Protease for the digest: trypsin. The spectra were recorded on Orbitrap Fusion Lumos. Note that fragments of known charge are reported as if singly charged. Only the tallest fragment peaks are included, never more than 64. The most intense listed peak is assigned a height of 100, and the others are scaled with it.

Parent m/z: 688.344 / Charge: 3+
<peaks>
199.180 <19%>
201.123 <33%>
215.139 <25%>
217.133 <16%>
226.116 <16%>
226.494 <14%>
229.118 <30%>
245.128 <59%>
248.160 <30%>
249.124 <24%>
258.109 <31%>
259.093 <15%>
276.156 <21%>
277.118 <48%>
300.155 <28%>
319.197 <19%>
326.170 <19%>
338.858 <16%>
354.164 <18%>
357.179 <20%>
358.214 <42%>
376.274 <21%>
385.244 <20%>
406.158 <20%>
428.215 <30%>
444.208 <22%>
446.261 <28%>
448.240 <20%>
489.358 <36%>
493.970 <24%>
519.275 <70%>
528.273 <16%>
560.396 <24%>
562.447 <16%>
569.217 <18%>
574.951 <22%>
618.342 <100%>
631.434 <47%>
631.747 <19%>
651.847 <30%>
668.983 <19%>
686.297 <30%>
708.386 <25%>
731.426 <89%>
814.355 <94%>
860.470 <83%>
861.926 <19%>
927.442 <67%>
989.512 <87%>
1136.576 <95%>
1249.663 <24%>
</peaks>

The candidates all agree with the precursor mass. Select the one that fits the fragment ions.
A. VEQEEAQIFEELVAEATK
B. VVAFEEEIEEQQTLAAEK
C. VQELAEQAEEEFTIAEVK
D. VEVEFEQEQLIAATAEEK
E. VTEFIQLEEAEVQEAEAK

Answer: A

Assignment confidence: 0.99
Identified fragments: 201.123 -> a2, 229.118 -> b2, 248.160 -> y2, 249.124 -> int. FE-CO, 258.109 -> int. EQ, 259.093 -> int. EE, 277.118 -> int. FE, 300.155 -> int. VAE, 319.197 -> y3, 357.179 -> b3, 406.158 -> int. FEE, 448.240 -> y4, 519.275 -> y5, 618.342 -> y6, 686.297 -> b6, 731.426 -> y7, 814.355 -> b7, 860.470 -> y8, 927.442 -> b8, 989.512 -> y9, 1136.576 -> y10, 1249.663 -> y11